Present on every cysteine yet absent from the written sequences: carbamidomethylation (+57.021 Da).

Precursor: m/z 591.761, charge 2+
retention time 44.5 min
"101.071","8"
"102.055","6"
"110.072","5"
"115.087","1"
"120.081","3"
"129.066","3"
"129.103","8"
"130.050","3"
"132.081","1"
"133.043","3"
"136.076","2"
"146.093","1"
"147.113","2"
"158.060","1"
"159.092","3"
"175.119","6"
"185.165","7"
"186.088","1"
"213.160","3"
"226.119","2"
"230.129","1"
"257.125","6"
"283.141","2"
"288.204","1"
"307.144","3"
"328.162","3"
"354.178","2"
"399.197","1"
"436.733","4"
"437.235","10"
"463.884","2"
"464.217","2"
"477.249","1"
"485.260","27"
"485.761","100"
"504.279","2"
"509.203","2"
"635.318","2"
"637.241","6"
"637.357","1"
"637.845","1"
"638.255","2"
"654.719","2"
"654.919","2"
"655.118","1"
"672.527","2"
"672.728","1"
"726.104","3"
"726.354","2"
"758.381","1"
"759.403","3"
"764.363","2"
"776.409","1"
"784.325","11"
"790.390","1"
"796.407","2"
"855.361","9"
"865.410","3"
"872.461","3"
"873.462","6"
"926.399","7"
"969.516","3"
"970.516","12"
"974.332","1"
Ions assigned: 101.071 (a2+), 120.081 (imm F), 129.066 (b2+), 133.043 (imm C(cam)), 175.119 (y1+), 257.125 (b3+), 328.162 (b4+), 399.197 (b5+), 784.325 (y6+), 855.361 (y7+), 926.399 (y8+)
Peptide call: AGQAAFGNMCR
How sure: 0.99
Close rivals: none
Modified residues: only the fixed ones
Elemental formula: C47H75N17O15S2
Calculated mass: 1181.5070 Da
Matched intensity: 18%
Cleavages seen: 5 of 10
Observed mass: 1181.507 Da
Residues whose order the peaks leave open: A1-G2, F6-C10

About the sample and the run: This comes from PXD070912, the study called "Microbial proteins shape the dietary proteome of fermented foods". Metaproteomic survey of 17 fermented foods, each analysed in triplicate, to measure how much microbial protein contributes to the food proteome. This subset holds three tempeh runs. The sample: material: tempeh; extract: SDS lysate, S-Trap tryptic peptides. Cleaved with trypsin. The instrument was Orbitrap Exploris 480, and the fragmentation method was HCD.